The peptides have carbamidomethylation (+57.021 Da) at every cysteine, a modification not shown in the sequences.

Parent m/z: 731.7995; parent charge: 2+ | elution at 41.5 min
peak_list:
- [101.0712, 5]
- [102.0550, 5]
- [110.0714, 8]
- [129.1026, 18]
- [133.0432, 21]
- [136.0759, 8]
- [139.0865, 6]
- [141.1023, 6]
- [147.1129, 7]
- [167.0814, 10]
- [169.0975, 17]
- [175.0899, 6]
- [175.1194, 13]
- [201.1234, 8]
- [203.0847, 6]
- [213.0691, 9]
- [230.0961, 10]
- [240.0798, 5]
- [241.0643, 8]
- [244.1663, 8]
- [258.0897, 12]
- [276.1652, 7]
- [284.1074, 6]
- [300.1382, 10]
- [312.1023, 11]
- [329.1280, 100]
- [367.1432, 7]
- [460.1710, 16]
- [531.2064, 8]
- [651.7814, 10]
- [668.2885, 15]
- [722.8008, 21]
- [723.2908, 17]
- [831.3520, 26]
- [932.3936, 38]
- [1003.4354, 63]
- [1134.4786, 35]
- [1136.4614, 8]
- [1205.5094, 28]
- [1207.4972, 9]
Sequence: CPAMATYCMTTR
ID confidence: 99%
Elemental formula: C58H95N17O19S4
Precursor mass error: -1.9 ppm
Share of listed intensity explained: 79%
From protein: Ly-6/neurotoxin-like protein 1 (Lynx1, P0DP60)
Residues: 39-50
Taxon: Mus musculus
Precursor neutral mass: 1461.584 Da
Order not shown by the fragments: C8-T10
Ion assignments: 175.1194: y1, 276.1652: y2, 668.2885: y5, 831.3520: y6, 932.3936: y7, 1003.4354: y8, 1134.4786: y9, 1205.5094: y10, 651.7814: y11(2+), 258.0897: b2, 329.1280: b3, 460.1710: b4, 531.2064: b5, 240.0798: b2-H2O, 133.0432: a1, 230.0961: a2, 722.8008: precursor-H2O(2+), 723.2908: precursor-NH3(2+), 141.1023: PA-CO internal, 169.0975: PA internal, 175.0899: AM-CO internal, 203.0847: AM internal, 300.1382: PAM internal, 136.0759: Imm-Y

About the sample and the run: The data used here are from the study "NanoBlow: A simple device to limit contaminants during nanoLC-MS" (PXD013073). Sample origin: Mus musculus. The sample: material: brain tryptic digest; dose: 100 ng peptide injected. Digestion was done with trypsin. Instrument and fragmentation method: Q Exactive, HCD.